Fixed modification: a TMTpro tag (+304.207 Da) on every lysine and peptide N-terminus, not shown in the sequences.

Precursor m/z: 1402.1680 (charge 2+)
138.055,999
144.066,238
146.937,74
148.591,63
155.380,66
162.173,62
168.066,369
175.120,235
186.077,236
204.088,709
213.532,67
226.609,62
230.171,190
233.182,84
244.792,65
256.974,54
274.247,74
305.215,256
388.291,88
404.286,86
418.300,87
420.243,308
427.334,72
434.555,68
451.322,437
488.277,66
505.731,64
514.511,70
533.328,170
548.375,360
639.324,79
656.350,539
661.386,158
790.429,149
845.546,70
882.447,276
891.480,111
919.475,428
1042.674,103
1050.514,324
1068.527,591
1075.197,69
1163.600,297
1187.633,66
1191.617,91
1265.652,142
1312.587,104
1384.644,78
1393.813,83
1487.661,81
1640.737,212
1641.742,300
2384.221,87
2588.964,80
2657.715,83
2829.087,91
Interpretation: DLQEEMLPGSSEDWPEPQGAAGR - almost certain
Modifications: only the fixed ones | Molecular formula: C113[13C]7H184N30[15N]2O43S | Precursor mass error: +4.4 ppm | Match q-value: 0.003 | Protein match: Vacuolar fusion protein MON1 homolog A (Mon1a, Q6PDG8) | Location: 107-129 | Species: Mus musculus | Observed mass: 2802.321 Da
Peak identities: 175.12 (y1), 305.22 (intact tag), 420.24 (b1), 533.33 (b2), 639.32 (y7-NH3), 656.35 (y7), 661.39 (b3), 790.43 (b4), 882.45 (y9), 891.48 (a5), 919.48 (b5), 1050.51 (b6), 1068.53 (y10), 1163.60 (b7), 1312.59 (y12), 1640.74 (y16), 1641.74 (y16 iso1)

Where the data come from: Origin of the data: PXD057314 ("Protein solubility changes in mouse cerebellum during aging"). Origin (species): Mus musculus. Sample conditions: run type: fraction series; material: cerebellum; fraction: 30. The proteins underwent trypsin digestion. Mass spectrometer Orbitrap Exploris 480, fragmentation HCD.